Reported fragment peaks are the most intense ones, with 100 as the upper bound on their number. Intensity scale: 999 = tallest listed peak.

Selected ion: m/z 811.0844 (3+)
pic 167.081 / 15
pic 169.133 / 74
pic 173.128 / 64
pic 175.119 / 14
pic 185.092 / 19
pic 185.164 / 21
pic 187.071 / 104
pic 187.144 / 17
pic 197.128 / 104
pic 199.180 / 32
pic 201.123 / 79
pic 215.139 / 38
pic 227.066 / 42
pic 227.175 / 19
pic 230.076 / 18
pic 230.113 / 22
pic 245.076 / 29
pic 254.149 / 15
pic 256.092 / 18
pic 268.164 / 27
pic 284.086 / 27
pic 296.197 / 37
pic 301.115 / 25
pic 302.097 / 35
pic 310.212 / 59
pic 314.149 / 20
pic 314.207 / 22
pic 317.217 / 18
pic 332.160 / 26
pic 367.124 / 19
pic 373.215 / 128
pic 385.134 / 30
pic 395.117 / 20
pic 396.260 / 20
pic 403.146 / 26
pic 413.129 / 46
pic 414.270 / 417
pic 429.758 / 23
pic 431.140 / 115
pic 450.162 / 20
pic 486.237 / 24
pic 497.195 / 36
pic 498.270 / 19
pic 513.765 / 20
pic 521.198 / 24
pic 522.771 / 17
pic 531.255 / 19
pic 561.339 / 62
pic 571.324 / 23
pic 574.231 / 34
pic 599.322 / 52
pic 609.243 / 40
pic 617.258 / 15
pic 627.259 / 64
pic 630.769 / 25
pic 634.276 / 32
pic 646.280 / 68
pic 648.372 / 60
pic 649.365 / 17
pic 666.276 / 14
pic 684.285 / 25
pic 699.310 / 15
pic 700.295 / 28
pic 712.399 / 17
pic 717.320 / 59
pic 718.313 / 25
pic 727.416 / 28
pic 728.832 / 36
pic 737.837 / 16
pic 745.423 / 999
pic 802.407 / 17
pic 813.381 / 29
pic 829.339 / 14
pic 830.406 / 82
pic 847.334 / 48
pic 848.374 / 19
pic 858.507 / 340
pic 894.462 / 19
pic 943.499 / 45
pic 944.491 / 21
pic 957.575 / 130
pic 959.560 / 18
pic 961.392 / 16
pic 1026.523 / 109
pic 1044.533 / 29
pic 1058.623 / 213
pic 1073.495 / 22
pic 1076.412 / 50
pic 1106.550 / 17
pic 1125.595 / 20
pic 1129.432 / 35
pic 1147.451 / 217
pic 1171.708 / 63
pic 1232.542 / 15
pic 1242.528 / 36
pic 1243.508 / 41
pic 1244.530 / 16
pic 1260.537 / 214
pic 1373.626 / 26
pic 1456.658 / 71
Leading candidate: EDGEPVGYNDALITVLPSFPGIK 99%
Modified residues: none
Elemental formula: C111H171N25O36
Calculated monoisotopic mass: 2430.2319 Da
Bond coverage: 17 of 22
Neutral mass: 2430.231 Da
Matched peaks: 167.081 int PS-H2O, 169.133 int PV-CO, 173.128 int TV-CO, 185.092 int PS, 187.071 int GE, 187.144 int IT-CO, 197.128 int PV, 199.180 int LI-CO, 201.123 int TV, 215.139 int IT, 227.066 b2-H2O, 227.175 int LI, 230.076 int ND, 245.076 b2, 254.149 int PVG, 268.164 int PGI, 284.086 b3-H2O, 296.197 int ITV-H2O, 301.115 int NDA, 302.097 b3, 310.212 int VLP, 314.149 int PSF-H2O, 314.207 int ITV, 317.217 y3, 332.160 int PSF, 373.215 y7(2+), 396.260 y4-H2O, 403.146 a4, 413.129 b4-H2O, 414.270 y4, 429.758 y8(2+), 431.140 b4, 450.162 int GYND, 486.237 int PSFPG, 531.255 int PVGYN, 561.339 y5, 599.322 int PSFPGI, 627.259 b6, 646.280 int PVGYND, 648.372 y6, 666.276 b7-H2O, 684.285 b7, 727.416 y7-H2O, 745.423 y7, 829.339 b8-H2O, 858.507 y8, 957.575 y9, 961.392 b9, 1058.623 y10, 1076.412 b10, 1129.432 b11-H2O, 1147.451 b11, 1171.708 y11, 1232.542 a12, 1242.528 b12-H2O, 1243.508 b12-NH3, 1260.537 b12, 1373.626 b13, 1456.658 b14-H2O

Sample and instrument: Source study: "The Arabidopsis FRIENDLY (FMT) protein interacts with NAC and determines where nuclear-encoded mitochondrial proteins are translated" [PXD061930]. The sample was prepared from Arabidopsis thaliana. Sample details: material: seedlings; time: 8 days growth, 6 h biotin labelling; medium: liquid medium; extract: streptavidin-purified biotinylated proteins, on-bead trypsin digest. Protease used: trypsin. The spectra were recorded on Q Exactive Plus.